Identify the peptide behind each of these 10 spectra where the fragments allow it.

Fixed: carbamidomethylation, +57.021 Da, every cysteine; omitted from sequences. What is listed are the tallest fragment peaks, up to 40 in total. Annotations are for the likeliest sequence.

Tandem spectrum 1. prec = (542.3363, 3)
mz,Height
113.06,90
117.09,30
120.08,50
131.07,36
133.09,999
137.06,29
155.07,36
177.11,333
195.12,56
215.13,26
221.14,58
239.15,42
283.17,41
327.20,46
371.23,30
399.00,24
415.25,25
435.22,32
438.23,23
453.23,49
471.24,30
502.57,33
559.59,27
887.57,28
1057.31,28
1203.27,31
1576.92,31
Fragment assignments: no ion series assigned
Top hit: unidentified

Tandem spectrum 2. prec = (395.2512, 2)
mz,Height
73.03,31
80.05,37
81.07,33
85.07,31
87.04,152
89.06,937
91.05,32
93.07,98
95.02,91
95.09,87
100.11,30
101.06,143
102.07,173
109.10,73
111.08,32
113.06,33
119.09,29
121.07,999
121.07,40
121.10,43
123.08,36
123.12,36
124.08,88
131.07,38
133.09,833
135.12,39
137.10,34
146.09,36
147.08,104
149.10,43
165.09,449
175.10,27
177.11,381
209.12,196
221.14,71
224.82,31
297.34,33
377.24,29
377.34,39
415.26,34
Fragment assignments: no ion series assigned
Top hit: none found

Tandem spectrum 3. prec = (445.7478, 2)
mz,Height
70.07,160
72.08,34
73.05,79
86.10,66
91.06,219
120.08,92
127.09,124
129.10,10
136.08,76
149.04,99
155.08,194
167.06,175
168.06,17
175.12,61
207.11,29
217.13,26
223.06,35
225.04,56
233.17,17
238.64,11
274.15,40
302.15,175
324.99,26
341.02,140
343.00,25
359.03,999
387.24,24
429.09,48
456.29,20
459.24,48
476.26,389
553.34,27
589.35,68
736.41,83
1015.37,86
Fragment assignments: no ion series assigned
Top hit: unknown

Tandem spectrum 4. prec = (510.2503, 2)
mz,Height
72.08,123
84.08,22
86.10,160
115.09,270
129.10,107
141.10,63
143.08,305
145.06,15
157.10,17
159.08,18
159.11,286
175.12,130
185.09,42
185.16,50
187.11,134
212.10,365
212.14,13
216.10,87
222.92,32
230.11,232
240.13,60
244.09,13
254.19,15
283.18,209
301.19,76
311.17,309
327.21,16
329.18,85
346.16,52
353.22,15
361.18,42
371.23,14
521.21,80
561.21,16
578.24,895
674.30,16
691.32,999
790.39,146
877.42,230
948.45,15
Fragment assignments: no ion series assigned
Top hit: no peptide assigned

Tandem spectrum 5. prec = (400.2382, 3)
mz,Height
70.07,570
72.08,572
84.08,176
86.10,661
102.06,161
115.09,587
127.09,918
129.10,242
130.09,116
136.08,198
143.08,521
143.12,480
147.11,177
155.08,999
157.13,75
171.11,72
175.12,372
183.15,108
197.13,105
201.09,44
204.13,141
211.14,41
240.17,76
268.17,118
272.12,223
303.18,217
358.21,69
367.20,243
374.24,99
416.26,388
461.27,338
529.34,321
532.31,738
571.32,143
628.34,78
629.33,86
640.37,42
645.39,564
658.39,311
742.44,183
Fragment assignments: no ion series assigned
Top hit: not identified

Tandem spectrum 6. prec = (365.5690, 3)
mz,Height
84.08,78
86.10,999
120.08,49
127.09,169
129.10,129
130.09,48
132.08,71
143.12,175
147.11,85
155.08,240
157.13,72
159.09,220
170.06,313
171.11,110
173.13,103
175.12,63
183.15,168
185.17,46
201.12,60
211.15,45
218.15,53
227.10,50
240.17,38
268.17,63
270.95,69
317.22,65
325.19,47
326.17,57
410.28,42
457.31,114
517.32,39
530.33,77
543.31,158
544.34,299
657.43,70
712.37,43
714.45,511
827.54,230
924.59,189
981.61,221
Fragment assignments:
imm(L/I)	86.10
b5	544.34
y1-18	129.10
y3^2	171.11
y1	147.11
imm(K-17)	84.08
b6	657.43
y1-17	130.09
b2-17	211.15
Top hit: VKKSTLPPPK
Estimated confidence: 65%

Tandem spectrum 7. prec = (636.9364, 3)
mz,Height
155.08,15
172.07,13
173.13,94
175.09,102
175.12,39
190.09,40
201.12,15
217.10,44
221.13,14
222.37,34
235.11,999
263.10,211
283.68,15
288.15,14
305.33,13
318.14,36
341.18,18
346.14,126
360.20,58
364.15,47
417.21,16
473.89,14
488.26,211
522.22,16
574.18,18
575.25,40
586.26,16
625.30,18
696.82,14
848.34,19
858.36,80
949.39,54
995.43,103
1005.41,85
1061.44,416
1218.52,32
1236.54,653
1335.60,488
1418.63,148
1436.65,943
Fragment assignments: no ion series assigned
Top hit: none found

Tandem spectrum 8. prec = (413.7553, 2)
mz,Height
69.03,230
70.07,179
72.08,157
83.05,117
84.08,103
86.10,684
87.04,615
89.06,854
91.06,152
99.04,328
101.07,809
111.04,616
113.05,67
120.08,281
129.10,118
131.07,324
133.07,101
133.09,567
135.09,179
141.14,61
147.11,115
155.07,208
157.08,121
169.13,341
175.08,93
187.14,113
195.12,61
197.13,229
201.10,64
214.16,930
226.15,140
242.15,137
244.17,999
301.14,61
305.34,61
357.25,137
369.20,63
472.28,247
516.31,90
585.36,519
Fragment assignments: no ion series assigned
Top hit: unidentified

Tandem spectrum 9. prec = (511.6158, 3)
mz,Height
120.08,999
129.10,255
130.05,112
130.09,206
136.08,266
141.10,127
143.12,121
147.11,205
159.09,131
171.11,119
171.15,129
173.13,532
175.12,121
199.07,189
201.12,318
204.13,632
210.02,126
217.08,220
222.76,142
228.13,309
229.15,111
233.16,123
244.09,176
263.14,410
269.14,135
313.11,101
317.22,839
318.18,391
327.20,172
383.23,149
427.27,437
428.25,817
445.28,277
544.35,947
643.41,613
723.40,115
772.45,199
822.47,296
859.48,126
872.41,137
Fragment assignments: no ion series assigned
Top hit: no reliable match

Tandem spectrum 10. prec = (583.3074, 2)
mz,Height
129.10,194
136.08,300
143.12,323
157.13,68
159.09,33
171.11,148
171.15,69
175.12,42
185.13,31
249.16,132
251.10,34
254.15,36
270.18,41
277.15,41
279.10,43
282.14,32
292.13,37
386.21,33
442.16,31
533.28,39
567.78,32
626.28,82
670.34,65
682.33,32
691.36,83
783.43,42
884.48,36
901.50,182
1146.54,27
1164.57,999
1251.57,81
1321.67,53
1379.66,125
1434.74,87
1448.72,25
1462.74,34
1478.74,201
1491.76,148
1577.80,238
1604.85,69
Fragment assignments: no ion series assigned
Top hit: no reliable match

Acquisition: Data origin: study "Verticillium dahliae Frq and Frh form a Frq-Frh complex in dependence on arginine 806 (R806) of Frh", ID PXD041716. The sample under study is from Verticillium dahliae JR2. The study tests whether the clock proteins Frq and Frh of the plant pathogenic fungus Verticillium dahliae form a complex, and whether this depends on arginine 806 of Frh. GFP pull-downs from strains expressing Frh-GFP or Frh(R806H)-GFP were compared with a wild-type control carrying free GFP, in three biological replicates. The protein sample was treated with trypsin for digestion. Instrument: Q Exactive HF. Peaks come from MaxQuant's processed lists, in which most multiply charged fragments are given as 1+.